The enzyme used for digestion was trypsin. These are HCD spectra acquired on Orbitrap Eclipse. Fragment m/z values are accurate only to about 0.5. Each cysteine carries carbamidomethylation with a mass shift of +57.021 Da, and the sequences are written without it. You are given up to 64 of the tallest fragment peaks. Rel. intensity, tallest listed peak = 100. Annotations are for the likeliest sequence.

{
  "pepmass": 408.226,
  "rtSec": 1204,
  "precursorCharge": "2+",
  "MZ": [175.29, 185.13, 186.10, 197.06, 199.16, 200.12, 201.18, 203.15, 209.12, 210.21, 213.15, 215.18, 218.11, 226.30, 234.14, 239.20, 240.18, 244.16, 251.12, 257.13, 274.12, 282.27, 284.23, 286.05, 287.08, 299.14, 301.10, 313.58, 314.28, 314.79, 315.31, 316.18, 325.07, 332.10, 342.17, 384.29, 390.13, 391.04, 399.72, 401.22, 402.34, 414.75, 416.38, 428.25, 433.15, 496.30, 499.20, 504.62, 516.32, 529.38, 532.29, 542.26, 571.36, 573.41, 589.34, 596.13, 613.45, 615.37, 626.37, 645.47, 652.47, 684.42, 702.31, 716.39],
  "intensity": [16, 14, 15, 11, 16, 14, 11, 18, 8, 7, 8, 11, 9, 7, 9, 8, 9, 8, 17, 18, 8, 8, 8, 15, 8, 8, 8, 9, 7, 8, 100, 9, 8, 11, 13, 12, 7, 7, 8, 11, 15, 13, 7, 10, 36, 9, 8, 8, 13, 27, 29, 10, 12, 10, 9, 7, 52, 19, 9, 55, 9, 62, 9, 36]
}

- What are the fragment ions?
  y2 +AK (218.11), y3 +P (315.31), y4 +I (428.25), y5 +N (542.26), y6 +A (613.45), y7 +A (684.42), b2 +MA (203.15), b3 +A (274.12), b2-H2O (185.13), b7-NH3 (652.47), a2 (175.29)

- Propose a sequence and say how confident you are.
    MAANIPAK [99%]

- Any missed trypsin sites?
  No missed cleavages.